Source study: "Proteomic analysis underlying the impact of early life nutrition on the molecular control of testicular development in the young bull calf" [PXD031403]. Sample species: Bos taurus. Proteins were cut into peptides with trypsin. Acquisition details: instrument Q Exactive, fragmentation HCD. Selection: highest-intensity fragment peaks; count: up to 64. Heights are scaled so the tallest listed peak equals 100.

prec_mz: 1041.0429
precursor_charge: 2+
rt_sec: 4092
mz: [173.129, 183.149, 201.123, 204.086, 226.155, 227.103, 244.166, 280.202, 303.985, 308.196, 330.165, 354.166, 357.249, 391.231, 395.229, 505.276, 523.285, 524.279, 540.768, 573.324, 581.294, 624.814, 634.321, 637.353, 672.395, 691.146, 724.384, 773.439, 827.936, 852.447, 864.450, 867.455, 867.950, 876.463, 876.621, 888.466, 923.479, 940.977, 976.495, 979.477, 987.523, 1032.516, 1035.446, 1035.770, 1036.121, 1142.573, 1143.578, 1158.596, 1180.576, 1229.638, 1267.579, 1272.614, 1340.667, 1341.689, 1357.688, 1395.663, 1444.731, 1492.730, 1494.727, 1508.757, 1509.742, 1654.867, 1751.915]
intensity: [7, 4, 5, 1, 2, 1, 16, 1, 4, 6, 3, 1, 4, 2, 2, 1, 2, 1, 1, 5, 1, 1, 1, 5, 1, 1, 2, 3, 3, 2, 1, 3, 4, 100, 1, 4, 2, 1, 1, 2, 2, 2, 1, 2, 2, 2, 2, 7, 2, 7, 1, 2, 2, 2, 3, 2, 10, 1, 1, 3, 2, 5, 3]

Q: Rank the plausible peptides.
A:
* TVEPPISQAGNVDTVSELPK	0.99

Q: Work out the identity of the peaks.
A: 244.166 -> y2; 357.249 -> y3; 573.324 -> y5; 672.395 -> y6; 773.439 -> y7; 888.466 -> y8; 987.523 -> y9; 1158.596 -> y11; 1229.638 -> y12; 1357.688 -> y13; 1444.731 -> y14; 1654.867 -> y16; 827.936 -> y16 2+; 1751.915 -> y17; 876.463 -> y17 2+; 940.977 -> y18 2+; 201.123 -> b2; 330.165 -> b3; 637.353 -> b6; 724.384 -> b7; 852.447 -> b8; 923.479 -> b9; 1508.757 -> b15; 226.155 -> y2-H2O; 1340.667 -> y13-NH3; 867.455 -> y17-H2O 2+; 867.950 -> y17-NH3 2+; 173.129 -> a2; 1032.516 -> p-NH3 2+; 227.103 -> int. EP; 308.196 -> int. PPI; 395.229 -> int. PPIS; 523.285 -> int. PPISQ

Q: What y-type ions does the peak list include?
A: y2, y3, y5, y6, y7, y8, y9, y11, y12, y13, y14, y16, y17 and y18.

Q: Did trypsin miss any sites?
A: No missed cleavages.

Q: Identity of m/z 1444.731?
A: Identity of m/z 1444.731: y14 - the last 14 residues (SQAGNVDTVSELPK), charge 1+.